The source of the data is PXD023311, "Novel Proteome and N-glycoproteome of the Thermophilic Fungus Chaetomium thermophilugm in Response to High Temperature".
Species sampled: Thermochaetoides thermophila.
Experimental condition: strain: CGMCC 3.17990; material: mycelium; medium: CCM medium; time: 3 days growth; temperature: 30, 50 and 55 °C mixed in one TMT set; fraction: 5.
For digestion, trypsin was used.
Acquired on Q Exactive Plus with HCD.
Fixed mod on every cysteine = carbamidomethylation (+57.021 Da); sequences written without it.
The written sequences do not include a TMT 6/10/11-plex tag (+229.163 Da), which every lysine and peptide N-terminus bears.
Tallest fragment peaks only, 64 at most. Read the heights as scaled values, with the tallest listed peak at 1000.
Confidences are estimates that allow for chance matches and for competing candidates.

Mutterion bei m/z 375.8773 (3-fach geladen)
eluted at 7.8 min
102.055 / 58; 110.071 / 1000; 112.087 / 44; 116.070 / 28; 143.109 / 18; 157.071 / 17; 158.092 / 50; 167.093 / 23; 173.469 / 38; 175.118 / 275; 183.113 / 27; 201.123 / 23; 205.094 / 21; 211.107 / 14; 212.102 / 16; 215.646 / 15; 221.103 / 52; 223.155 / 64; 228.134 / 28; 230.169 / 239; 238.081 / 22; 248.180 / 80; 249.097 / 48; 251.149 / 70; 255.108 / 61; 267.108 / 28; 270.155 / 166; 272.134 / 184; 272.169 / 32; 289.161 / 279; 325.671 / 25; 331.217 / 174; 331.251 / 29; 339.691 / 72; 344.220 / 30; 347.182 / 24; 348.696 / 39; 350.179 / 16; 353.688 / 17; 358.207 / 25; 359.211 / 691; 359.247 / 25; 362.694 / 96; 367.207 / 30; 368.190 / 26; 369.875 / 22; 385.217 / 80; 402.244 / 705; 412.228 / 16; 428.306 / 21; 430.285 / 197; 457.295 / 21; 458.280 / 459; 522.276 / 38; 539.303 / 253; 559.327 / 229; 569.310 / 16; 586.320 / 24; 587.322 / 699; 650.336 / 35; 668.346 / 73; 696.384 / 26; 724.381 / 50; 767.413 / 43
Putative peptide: Q(+0.98)VEHLNR
Confidence: 99%
PTMs: deamidation on Q1 | Molecular formula: C45[13C]4H81N14[15N]O15 | Monoisotopic mass: 1124.6141 Da | Error: -3.6 ppm | Bond coverage: 6 of 6 | Taxon: Chaetomium thermophilum | Neutral mass: 1124.610 Da
Peaks accounted for:
m/z 102.055: imm. E
m/z 110.071: imm. H
m/z 112.087: imm. R-17
m/z 158.092: y1-17
m/z 175.118: y1
m/z 223.155: internal HL-28
m/z 228.134: internal LN
m/z 230.169: tag ion
m/z 249.097: internal EH-18
m/z 251.149: internal HL
m/z 267.108: internal EH
m/z 270.155: y4^2
m/z 272.134: y2-17
m/z 289.161: y2
m/z 325.671: y5-18^2
m/z 331.217: a1
m/z 353.688: b4-18^2
m/z 359.211: b1
m/z 362.694: b4^2
m/z 369.875: precursor-18^3
m/z 385.217: y3-17
m/z 402.244: y3
m/z 430.285: a2
m/z 458.280: b2
m/z 522.276: y4-17
m/z 539.303: y4
m/z 559.327: a3
m/z 569.310: b3-18
m/z 587.322: b3
m/z 650.336: y5-18
m/z 668.346: y5
m/z 696.384: a4
m/z 724.381: b4
m/z 767.413: y6